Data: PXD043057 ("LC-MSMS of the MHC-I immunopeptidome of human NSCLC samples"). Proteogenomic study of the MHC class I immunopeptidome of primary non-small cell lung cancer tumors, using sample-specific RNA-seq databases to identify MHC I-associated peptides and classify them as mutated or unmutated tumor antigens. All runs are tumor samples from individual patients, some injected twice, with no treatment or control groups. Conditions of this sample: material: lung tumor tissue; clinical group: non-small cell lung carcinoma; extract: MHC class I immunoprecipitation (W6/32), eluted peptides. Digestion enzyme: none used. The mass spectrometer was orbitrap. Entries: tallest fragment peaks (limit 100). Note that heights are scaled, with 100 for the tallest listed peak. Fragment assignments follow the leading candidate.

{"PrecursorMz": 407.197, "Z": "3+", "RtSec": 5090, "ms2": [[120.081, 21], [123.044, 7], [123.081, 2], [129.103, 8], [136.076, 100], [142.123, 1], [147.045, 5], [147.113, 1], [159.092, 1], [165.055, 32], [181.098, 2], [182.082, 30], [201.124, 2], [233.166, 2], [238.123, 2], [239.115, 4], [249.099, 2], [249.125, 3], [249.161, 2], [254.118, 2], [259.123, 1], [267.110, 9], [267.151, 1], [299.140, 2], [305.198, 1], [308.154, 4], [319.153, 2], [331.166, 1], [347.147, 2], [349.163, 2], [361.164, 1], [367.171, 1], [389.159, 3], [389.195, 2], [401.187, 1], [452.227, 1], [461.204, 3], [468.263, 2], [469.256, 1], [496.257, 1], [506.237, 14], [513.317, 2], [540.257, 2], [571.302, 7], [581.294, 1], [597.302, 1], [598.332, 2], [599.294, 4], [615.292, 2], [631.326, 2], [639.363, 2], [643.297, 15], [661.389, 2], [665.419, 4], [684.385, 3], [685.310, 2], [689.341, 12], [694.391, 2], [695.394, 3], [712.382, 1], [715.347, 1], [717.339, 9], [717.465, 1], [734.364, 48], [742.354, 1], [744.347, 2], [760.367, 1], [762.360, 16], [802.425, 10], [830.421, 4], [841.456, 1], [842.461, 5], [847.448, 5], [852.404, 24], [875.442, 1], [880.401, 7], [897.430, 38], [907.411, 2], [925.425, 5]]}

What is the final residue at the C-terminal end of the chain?
Y = tyrosine.

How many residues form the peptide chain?
Number of residues: 9.

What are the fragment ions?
{"y1 +Y": 182.08, "b2 +HE": 267.11, "b4 +KG": 452.23, "b5 +F": 599.29, "b6 +Y": 762.36, "b7 +Y": 925.43, "b2-H2O": 249.10, "b6-H2O": 744.35, "b7-H2O": 907.41, "a2": 239.12, "a5": 571.30, "a6": 734.36, "a7": 897.43, "int(KGFY)": 496.26, "imm. F": 120.08, "imm. Y": 136.08}

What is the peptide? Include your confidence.
HEKGFYYIY (very high)